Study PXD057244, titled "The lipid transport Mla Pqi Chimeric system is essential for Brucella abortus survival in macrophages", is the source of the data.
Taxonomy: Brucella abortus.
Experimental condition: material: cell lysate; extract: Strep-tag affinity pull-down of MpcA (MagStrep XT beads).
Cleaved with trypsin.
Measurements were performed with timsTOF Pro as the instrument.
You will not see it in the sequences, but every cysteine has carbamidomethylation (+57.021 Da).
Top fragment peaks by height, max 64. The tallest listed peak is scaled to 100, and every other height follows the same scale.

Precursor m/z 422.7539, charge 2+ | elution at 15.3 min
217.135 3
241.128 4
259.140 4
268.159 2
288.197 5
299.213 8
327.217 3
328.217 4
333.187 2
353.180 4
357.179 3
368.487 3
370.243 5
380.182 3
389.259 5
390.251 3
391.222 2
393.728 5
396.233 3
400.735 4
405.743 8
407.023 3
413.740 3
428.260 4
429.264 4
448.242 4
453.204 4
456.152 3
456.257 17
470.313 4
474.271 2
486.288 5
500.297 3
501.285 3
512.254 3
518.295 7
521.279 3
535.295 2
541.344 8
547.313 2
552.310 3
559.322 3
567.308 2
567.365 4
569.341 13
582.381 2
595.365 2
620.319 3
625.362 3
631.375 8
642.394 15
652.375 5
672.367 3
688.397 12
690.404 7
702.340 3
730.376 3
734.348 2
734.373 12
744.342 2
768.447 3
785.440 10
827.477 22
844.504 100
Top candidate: RGLELTR
ID confidence: almost certain, 99%
Modified residues: none
Elemental formula: C35H65N13O11
Monoisotopic mass: 843.4926 Da
Error: +0.7 ppm
Cleavages seen: 5 of 6
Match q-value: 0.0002
Protein: Methionyl-tRNA formyltransferase (fmt, Q576T0)
Species: Brucella abortus
Order taken from the database: T6-R7
Ions assigned: {"y2-NH3": 259.14, "a3": 299.21, "b3": 327.22, "parent-H2O(2+)": 413.74, "a4": 428.26, "b4": 456.26, "y4": 518.30, "a5": 541.34, "b5-NH3": 552.31, "b5": 569.34, "y5": 631.38, "b6-H2O": 652.38, "y6": 688.40, "parent": 844.50}